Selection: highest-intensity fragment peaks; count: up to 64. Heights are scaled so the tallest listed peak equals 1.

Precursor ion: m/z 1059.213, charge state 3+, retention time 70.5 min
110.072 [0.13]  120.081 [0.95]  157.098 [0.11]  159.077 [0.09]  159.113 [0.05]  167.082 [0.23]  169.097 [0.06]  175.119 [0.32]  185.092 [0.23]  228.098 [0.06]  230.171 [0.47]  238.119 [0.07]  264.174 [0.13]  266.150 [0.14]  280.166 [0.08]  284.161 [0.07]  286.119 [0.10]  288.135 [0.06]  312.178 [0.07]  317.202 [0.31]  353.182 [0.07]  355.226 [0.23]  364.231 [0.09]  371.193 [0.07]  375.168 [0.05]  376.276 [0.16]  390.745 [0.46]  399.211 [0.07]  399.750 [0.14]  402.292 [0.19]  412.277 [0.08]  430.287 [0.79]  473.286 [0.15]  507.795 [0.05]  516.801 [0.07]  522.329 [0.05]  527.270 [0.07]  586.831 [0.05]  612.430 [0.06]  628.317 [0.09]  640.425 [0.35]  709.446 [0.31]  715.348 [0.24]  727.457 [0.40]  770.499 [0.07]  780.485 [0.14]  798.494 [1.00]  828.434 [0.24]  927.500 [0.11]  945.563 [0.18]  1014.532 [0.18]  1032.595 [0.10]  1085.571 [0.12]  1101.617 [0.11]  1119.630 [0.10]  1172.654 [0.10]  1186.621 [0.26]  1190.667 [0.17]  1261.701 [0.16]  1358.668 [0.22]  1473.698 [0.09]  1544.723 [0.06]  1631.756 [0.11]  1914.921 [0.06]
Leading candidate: [TMT6plex]-SIPLSAFSSAAPSVSADGDTASVLSTQSHR [confident, 99%]
Mods: a TMT 6/10/11-plex tag on the N-terminus
Formula: C132[13C]4H220N37[15N]O49
Theoretical neutral mass: 3174.5996 Da
From protein: Serine/threonine/tyrosine-interacting-like protein 2 (Styxl2, Q148W8)
Protein's organism: Mus musculus
Residues whose order the peaks leave open: P3-L4, P12-V14, G18-D19
Assignments:
m/z 175.119: y1
m/z 312.178: y2
m/z 399.211: y3
m/z 527.270: y4
m/z 628.317: y5
m/z 715.348: y6
m/z 828.434: y7
m/z 927.500: y8
m/z 1014.532: y9
m/z 1085.571: y10
m/z 1186.621: y11
m/z 1358.668: y13
m/z 1473.698: y14
m/z 1544.723: y15
m/z 1631.756: y16
m/z 1914.921: y19
m/z 317.202: b1
m/z 430.287: b2
m/z 640.425: b4
m/z 727.457: b5
m/z 798.494: b6
m/z 945.563: b7
m/z 1032.595: b8
m/z 1119.630: b9
m/z 1190.667: b10
m/z 1261.701: b11
m/z 412.277: b2-H2O
m/z 709.446: b5-H2O
m/z 780.485: b6-H2O
m/z 1101.617: b9-H2O
m/z 1172.654: b10-H2O
m/z 402.292: a2
m/z 612.430: a4
m/z 770.499: a6
m/z 157.098: int. PS-CO
m/z 159.077: int. SA
m/z 167.082: int. PS-H2O
m/z 169.097: int. AP
m/z 185.092: int. PS
m/z 266.150: int. PSV-H2O
m/z 284.161: int. PSV
m/z 371.193: int. PSVS
m/z 110.072: imm(H)
m/z 120.081: imm(F)
m/z 230.171: intact tag

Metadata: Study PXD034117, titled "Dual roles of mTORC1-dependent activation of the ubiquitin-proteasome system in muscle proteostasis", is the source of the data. The sample originates from Mus musculus. Digestion enzyme: trypsin. For these measurements the instrument was Q Exactive HF.